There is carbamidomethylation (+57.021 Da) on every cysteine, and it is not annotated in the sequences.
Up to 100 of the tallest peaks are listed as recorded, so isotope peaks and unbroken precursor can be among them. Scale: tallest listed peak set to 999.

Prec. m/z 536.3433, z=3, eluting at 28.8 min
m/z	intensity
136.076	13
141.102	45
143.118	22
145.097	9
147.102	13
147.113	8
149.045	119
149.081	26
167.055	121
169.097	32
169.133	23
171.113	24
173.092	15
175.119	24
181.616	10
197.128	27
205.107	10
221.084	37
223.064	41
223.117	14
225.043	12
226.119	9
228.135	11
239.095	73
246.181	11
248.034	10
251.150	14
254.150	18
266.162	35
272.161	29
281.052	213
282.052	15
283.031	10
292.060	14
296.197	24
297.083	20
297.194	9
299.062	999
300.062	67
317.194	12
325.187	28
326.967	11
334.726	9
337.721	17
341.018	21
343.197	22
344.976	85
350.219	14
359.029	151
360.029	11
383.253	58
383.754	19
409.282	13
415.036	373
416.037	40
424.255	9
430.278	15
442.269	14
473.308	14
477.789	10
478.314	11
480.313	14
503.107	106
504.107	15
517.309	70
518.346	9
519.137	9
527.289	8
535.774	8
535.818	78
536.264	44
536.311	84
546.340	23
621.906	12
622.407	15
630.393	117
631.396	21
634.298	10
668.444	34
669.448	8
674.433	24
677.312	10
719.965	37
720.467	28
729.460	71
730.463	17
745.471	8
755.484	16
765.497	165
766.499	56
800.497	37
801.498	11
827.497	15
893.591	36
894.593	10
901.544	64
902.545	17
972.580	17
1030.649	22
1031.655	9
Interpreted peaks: 141.102 = a2, 169.097 = b2, 175.119 = y1, 334.726 = y6^2, 383.253 = y7^2, 383.754 = y7^2 M+1, 480.313 = y13^3, 621.906 = y11^2, 622.407 = y11^2 M+1, 668.444 = y6, 669.448 = y6 M+1, 719.965 = y13^2, 720.467 = y13^2 M+1, 755.484 = y14^2, 765.497 = y7, 766.499 = y7 M+1, 893.591 = y8, 894.593 = y8 M+1, 1030.649 = y9, 1031.655 = y9 M+1
Rank 1: PAPVVLHKPPAIVLR (90%)
Mods: none
Mass error: -0.1 ppm
Intensity explained: 14%
Order not fixed by the main ion series: P3-V4, V5-L6, P10-L14

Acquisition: Taxonomy: Drosophila melanogaster. Sample details: material: ovary; extract: streptavidin-enriched biotinylated peptides. Digestion of the proteins employed trypsin. Spectra were recorded on Orbitrap Eclipse using HCD fragmentation.